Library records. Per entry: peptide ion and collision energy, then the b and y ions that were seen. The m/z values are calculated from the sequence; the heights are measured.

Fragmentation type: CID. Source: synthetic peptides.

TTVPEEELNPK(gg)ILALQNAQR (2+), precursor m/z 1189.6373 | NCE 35
488.258 5 y4
616.316 13 y5
729.400 16 y6
786.352 1 b7
800.437 30 y7
861.487 1 y14 2+
899.436 3 b8
913.521 38 y8
926.008 5 y15 2+
1003.034 2 b17 2+
1013.479 9 b9
1026.605 13 y9
1039.055 100 y17 2+
1088.590 9 y18 2+
1268.743 2 y10
1352.669 2 b11
1365.796 73 y11
1465.753 9 b12
1479.839 21 y12
1578.837 7 b13
1592.923 5 y13
1649.875 3 b14
1721.966 3 y14
1762.958 3 b15
1851.008 1 y15
1891.017 2 b16

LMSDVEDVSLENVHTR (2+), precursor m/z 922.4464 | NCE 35
276.167 4 y2
413.226 18 y3
447.191 4 b4
512.294 7 y4
527.786 3 y9 2+
546.259 10 b5
585.299 2 y10 2+
626.337 26 y5
649.820 3 y11 2+
675.302 6 b6
699.355 11 y12 2+
755.379 36 y6
756.868 14 y13 2+
790.329 19 b7
800.384 33 y14 2+
835.391 7 b15 2+
865.904 5 y15 2+
868.464 32 y7
889.397 25 b8
955.496 100 y8
976.429 5 b9
1054.564 40 y9
1089.513 4 b10
1169.591 35 y10
1218.556 6 b11
1298.634 40 y11
1332.599 3 b12
1397.702 8 y12
1431.667 7 b13
1512.729 1 y13
1568.726 12 b14
1599.761 5 y14
1669.774 3 b15

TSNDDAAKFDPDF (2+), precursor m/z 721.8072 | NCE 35
281.113 5 y2
303.130 1 b3
378.166 51 y3
418.157 3 b4
493.193 14 y4
533.184 16 b5
581.754 5 b11 2+
604.221 7 b6
627.767 17 y11 2+
639.268 82 b12 2+
640.261 3 y5
671.283 3 y12 2+
675.258 21 b7
768.356 30 y6
803.353 13 b8
839.393 19 y7
910.430 18 y8
950.421 19 b9
1025.457 10 y9
1065.448 100 b10
1140.484 8 y10
1162.501 1 b11
1254.527 5 y11

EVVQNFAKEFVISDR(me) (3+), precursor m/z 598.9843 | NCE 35
189.135 3 y1
229.118 2 b2
252.642 3 y4 2+
302.177 3 y5 2+
304.162 7 y2
328.187 1 b3
375.711 3 y6 2+
391.194 39 y3
456.245 1 b4
504.278 100 y4
523.269 11 b9 2+
539.798 3 y9 2+
603.346 18 y5
613.332 2 y10 2+
646.338 27 b11 2+
670.354 5 y11 2+
702.880 8 b12 2+
717.357 4 b6
734.383 4 y12 2+
746.396 8 b13 2+
750.414 4 y6
783.917 18 y13 2+
788.394 3 b7
879.457 1 y7
1045.531 6 b9
1192.600 3 b10

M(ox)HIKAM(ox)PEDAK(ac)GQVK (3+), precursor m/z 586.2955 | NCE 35
187.624 1 y3 2+
246.181 7 y2
285.102 22 b2
299.163 4 b5 2+
301.187 5 y5 2+
336.706 3 y6 2+
372.680 17 b6 2+
374.240 5 y3
394.219 8 y7 2+
398.186 14 b3
421.207 5 b7 2+
431.261 37 y4
458.740 6 y8 2+
485.728 36 b8 2+
507.267 64 y9 2+
526.281 14 b4
543.241 55 b9 2+
578.760 76 b10 2+
580.784 57 y10 2+
597.318 3 b5
601.367 27 y5
616.303 3 y11 2+
663.813 24 b11 2+
672.404 37 y6
680.350 48 y12 2+
692.323 3 b12 2+
736.893 100 y13 2+
744.353 35 b6
756.353 26 b13 2+
787.431 69 y7
805.422 27 y14 2+
841.406 2 b7
916.473 7 y8
970.448 5 b8
1013.526 30 y9
1160.562 1 y10

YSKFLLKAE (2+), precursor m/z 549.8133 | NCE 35
219.098 24 y2
230.642 1 y4 2+
251.103 17 b2
320.179 3 b5 2+
347.193 52 y3
360.718 9 y6 2+
376.721 2 b6 2+
379.198 20 b3
424.766 71 y7 2+
440.768 15 b7 2+
460.277 59 y4
468.282 29 y8 2+
476.287 61 b8 2+
526.266 41 b4
573.361 57 y5
639.350 18 b5
720.429 100 y6
752.434 58 b6
848.524 22 y7
880.529 40 b7
935.556 8 y8
951.566 9 b8

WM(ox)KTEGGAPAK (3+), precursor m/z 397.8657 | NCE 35
147.113 4 y1
158.105 2 y3 2+
250.645 11 y6 2+
282.136 4 b4 2+
315.203 23 y3
334.122 2 b2
346.657 6 b5 2+
365.690 9 y8 2+
386.240 38 y4
429.738 21 y9 2+
443.261 9 y5
487.724 2 b9 2+
500.283 30 y6
503.255 100 y10 2+
523.242 11 b10 2+
629.325 2 y7
730.373 11 y8

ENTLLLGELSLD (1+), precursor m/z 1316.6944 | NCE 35
571.309 3 b5
684.393 13 b6
741.414 9 b7
746.393 12 y7
859.477 18 y8
870.457 19 b8
972.561 1 y9
983.541 72 b9
1070.573 50 b10
1073.609 10 y10
1183.657 100 b11
1187.652 3 y11

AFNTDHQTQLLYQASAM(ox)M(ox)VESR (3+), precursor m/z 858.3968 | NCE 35
262.151 16 y2
343.648 2 b6 2+
391.194 18 y3
392.670 7 y6 2+
428.189 2 y7 2+
458.201 2 b8 2+
471.705 5 y8 2+
490.262 18 y4
507.223 7 y9 2+
522.231 5 b9 2+
549.230 5 b5
571.252 12 y10 2+
578.773 21 b10 2+
635.315 32 b11 2+
637.297 27 y5
652.784 20 y11 2+
686.289 20 b6
709.326 9 y12 2+
716.846 30 b12 2+
765.868 25 y13 2+
780.876 32 b13 2+
784.333 55 y6
814.348 32 b7
816.394 95 b14 2+
829.897 21 y14 2+
880.421 2 y15 2+
895.429 14 b16 2+
942.402 91 y8
944.451 12 y16 2+
968.947 18 b17 2+
1013.439 41 y9
1042.464 14 b18 2+
1043.454 18 b9
1070.494 4 y18 2+
1091.998 48 b19 2+
1141.498 30 y10
1156.538 100 b10
1178.039 20 y20 2+
1200.036 11 b21 2+
1251.573 2 y21 2+
1269.622 34 b11
1304.561 11 y11
1432.686 14 b12
1560.744 7 b13
1631.781 4 b14